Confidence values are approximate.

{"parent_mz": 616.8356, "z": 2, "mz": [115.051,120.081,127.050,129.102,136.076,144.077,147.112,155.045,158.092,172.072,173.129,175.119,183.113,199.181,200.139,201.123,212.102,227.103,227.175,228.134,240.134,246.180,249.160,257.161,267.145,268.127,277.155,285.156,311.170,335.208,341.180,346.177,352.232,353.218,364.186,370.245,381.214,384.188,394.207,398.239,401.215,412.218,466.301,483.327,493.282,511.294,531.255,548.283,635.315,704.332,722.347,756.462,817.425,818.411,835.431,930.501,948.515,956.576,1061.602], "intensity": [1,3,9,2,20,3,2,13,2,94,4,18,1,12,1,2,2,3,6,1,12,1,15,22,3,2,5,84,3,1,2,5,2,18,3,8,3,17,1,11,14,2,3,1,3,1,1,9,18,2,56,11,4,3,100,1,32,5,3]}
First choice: GNLILSSFPER
Posterior probability: 0.99
Other possibilities: none found
Monoisotopic mass: 1231.6561 Da; Precursor error: +0.5 ppm; Organism: Bacillus subtilis
Annotation:
835.431: y7
172.072: b2
285.156: b3
722.347: y6
948.515: y8
257.161: a3
175.119: y1
635.315: y5
384.188: y3-NH3
401.215: y3
155.045: b2-NH3
199.181: int LI-CO
398.239: b4
548.283: y4
370.245: a4
227.175: int LI
173.129: int LS-CO
817.425: y7-H2O
227.103: int PE
1061.602: y9
144.077: a2
120.081: Imm-F
381.214: b4-NH3
267.145: b3-H2O
818.411: y7-NH3
704.332: y6-H2O
158.092: y1-NH3
268.127: b3-NH3
201.123: int LS
200.139: int NL-CO
531.255: y4-NH3
183.113: int LS-H2O
228.134: int NL
930.501: y8-H2O

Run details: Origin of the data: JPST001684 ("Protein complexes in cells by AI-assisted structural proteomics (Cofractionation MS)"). Species of origin: Bacillus subtilis subsp. subtilis str. 168. Experimental condition: strain: 168. The sample was digested using trypsin. Mass spectrometer used: Q Exactive.